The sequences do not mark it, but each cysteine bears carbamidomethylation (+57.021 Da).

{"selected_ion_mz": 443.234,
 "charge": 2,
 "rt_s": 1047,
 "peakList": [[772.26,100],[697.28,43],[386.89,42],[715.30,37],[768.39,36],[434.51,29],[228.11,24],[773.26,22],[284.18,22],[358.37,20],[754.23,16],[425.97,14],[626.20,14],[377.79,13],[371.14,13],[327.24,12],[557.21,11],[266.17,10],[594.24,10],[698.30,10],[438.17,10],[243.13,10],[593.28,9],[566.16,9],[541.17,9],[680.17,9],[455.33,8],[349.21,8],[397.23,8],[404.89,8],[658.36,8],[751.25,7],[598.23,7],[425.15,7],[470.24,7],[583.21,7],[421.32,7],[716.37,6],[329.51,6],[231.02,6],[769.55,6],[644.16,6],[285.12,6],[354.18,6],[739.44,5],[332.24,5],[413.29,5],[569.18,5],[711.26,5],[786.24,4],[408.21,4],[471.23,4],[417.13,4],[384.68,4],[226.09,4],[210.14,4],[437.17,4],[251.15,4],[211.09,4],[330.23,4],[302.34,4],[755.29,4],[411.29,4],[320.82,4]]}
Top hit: LGGTCLHK
Reliability: 99%
Modifications: only the fixed ones
Formula: C37H64N12O11S
Bond coverage: 7 of 7
Protein match: Dihydrolipoyl dehydrogenase (bfmBC, P54533)
Position in protein: 38-45
Organism: Bacillus subtilis
Order not fixed by the main ion series: none
What each peak is: 284.18 y2, 397.23 y3, 557.21 y4, 658.36 y5, 715.30 y6, 358.37 y6++, 772.26 y7, 386.89 y7++, 228.11 b3, 739.44 b7, 266.17 y2-H2O, 210.14 b3-H2O, 716.37 y6 13C, 773.26 y7 13C

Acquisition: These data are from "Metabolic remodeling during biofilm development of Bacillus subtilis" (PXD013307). Taxonomy: Bacillus subtilis subsp. subtilis NCIB 3610 = ATCC 6051 = DSM 10. Conditions of this sample: strain: NCIB 3610; material: pellicle biofilm cells; time: 32 h. Protein cleavage by trypsin. Fragmentation type: HCD. Low-resolution MS/MS; allow 0.5 m/z on fragment masses.